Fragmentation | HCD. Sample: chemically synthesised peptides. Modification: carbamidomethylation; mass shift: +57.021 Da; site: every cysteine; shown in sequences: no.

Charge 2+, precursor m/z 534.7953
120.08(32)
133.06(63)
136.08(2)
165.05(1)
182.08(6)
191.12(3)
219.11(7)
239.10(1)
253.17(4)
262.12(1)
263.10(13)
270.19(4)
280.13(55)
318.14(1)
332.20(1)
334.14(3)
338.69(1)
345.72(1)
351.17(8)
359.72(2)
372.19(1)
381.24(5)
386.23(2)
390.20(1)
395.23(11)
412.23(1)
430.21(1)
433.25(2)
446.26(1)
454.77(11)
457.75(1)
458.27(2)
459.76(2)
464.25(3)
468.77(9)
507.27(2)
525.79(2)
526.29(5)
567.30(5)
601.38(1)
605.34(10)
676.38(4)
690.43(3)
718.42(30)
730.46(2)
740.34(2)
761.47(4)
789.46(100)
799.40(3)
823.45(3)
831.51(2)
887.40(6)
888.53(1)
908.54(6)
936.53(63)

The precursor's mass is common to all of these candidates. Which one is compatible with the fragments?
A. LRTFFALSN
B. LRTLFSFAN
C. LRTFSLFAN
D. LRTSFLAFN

D fits best. Matched b and y ions stand at 5 for A, 9 for B, 11 for C and 14 for D.

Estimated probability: 99%
Fragment assignments: 120.08: immonium F | 133.06: y(1) | 191.12: internal-AF-CO | 219.11: internal-AF | 253.17: b(2)-NH3 | 262.12: y(2)-H2O | 263.10: y(2)-NH3 | 270.19: b(2) | 280.13: y(2) | 332.20: internal-FLA | 334.14: y(3)-NH3 | 351.17: y(3) | 359.72: b(6) 2+ | 386.23: b(7)-H2O 2+ | 395.23: b(7) 2+ | 458.27: b(4) | 459.76: b(8)-H2O 2+ | 464.25: y(4) | 468.77: b(8) 2+ | 525.79: precursor-H2O 2+ | 526.29: precursor-NH3 2+ | 605.34: b(5) | 690.43: a(6) | 718.42: b(6) | 761.47: a(7) | 789.46: b(7) | 799.40: y(7) | 908.54: a(8) | 936.53: b(8)